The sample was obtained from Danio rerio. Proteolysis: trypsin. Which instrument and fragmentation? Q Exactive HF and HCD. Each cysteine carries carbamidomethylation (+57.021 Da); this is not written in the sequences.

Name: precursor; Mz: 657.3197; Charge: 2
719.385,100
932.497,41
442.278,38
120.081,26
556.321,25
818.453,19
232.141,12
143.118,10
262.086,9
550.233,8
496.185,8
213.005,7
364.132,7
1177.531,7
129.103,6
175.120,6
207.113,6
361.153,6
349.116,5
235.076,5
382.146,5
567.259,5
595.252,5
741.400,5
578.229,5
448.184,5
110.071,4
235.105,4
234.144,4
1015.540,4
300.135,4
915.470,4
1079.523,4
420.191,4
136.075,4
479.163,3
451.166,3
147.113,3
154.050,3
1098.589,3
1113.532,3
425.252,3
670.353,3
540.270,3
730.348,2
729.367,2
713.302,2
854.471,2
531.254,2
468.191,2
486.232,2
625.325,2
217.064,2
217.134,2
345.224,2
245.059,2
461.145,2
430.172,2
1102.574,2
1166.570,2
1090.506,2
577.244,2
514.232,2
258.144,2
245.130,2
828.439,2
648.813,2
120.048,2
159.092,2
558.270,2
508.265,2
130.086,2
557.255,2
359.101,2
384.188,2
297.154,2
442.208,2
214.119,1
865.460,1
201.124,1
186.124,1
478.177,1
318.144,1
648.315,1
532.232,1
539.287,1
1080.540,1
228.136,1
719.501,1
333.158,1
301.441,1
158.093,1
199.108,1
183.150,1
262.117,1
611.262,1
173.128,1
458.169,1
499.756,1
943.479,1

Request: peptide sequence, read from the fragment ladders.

The 2+ precursor at m/z 657.3197 corresponds to a neutral mass of 1312.625 Da.

Start at 19.018 (water plus a proton) and follow the y series from the C-terminus:
y1 175.120: +156.102 = R
y2 232.141: +57.021 = G
y3 345.224: +113.083 = L/I
y4 442.278: +97.054 = P
y5 556.321: +114.043 = N
y6 719.385: +163.064 = Y
y7 818.453: +99.068 = V
y8 932.497: +114.044 = N
y9 1079.523: +147.026 = M(+15.99)
y10 1166.570: +87.047 = S
Beyond the last y ion, up to the whole peptide (MH+): 147.06 = F

b ions in order from the N-terminus, measured from a proton (1.007):
b2 235.105: +234.098 = tentatively A + Y, or F + S, or H + P, order unknown
b3 382.146: +147.041 = M(+15.99)
b4 496.185: +114.039 = N
b5 595.252: +99.067 = V

The peptide comes out as FSM[Oxidation]NVYNPLGR, calculated mass 1312.623 Da. Caveat: nothing in these steps tells L from I.

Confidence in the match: almost certain
What each peak is:
imm F 120.081
imm Y 136.075
y1-NH3+ 158.093
y1+ 175.120
int NV-CO 186.124
a2+ 207.113
int NV 214.119
int SM[Oxidation]-H2O 217.064
y2+ 232.141
int SM[Oxidation] 235.076
b2+ 235.105
int M[Oxidation]N 262.086
b3-CH4SO+ 318.144
y3+ 345.224
int SM[Oxidation]N 349.116
int M[Oxidation]NV 361.153
b3-H2O+ 364.132
b3+ 382.146
y4-NH3+ 425.252
y4+ 442.278
int SM[Oxidation]NV 448.184
a4+ 468.191
b4-H2O+ 478.177
b4-NH3+ 479.163
b4+ 496.185
b5-CH4SO+ 531.254
y5-NH3+ 539.287
y9++ 540.270
y5+ 556.321
a5+ 567.259
b5-H2O+ 577.244
b5-NH3+ 578.229
b5+ 595.252
p-CH4SO++ 625.325
p-H2O++ 648.315
p-NH3++ 648.813
y6+ 719.385
y7+ 818.453
y8-NH3+ 915.470
y8+ 932.497
y9-CH4SO+ 1015.540
y9+ 1079.523
y10+ 1166.570